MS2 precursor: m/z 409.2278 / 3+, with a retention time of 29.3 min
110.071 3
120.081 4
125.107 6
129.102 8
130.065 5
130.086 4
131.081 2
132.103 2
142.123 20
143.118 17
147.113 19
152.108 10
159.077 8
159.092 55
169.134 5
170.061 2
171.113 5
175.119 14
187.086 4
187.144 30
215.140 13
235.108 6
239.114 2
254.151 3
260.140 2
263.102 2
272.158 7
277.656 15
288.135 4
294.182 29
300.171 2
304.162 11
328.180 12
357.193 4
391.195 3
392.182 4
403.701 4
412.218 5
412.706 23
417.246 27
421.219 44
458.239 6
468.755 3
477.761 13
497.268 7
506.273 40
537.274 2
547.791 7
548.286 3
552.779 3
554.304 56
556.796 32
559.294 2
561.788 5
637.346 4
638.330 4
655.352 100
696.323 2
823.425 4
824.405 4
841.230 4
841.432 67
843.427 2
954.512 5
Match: LTGLWTHLER 99%
Modified residues: none | Theoretical neutral mass: 1224.6615 Da | Precursor error: +0.1 ppm | Explained intensity: 81% | Backbone bonds with an ion: 9 of 9 | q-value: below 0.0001 | From protein: GTPase HflX (hflX, F0R9R2) | Taxon: Cellulophaga lytica | Measured neutral mass: 1224.662 Da
Explained peaks: 110.071 -> Imm-H, 131.081 -> int. TG-CO, 143.118 -> int. GL-CO, 159.077 -> int. TG, 159.092 -> Imm-W, 171.113 -> int. GL, 175.119 -> y1, 187.144 -> a2, 215.140 -> b2, 239.114 -> int. TH, 254.151 -> b3-H2O, 260.140 -> int. WT-CO, 272.158 -> b3, 277.656 -> y4(2+), 288.135 -> int. WT, 300.171 -> int. LW, 304.162 -> y2, 328.180 -> y5(2+), 357.193 -> int. GLW, 412.218 -> y6-H2O(2+), 412.706 -> y6-NH3(2+), 417.246 -> y3, 421.219 -> y6(2+), 458.239 -> int. TGLW, 468.755 -> y7-H2O(2+), 477.761 -> y7(2+), 497.268 -> y8-H2O(2+), 506.273 -> y8(2+), 537.274 -> y4-NH3, 547.791 -> y9-H2O(2+), 548.286 -> y9-NH3(2+), 554.304 -> y4, 556.796 -> y9(2+), 637.346 -> y5-H2O, 638.330 -> y5-NH3, 655.352 -> y5, 823.425 -> y6-H2O, 824.405 -> y6-NH3, 841.432 -> y6, 954.512 -> y7

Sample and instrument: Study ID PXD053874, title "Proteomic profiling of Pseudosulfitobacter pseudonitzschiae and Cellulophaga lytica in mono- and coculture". Species in the dataset: Cellulophaga lytica and Pseudosulfitobacter pseudonitzschiae. Recorded for this sample: material: cells from agar colonies; medium: RMAR agar (1.2% agar). Digest: trypsin. Instrument = Orbitrap Exploris 480; fragmentation = HCD.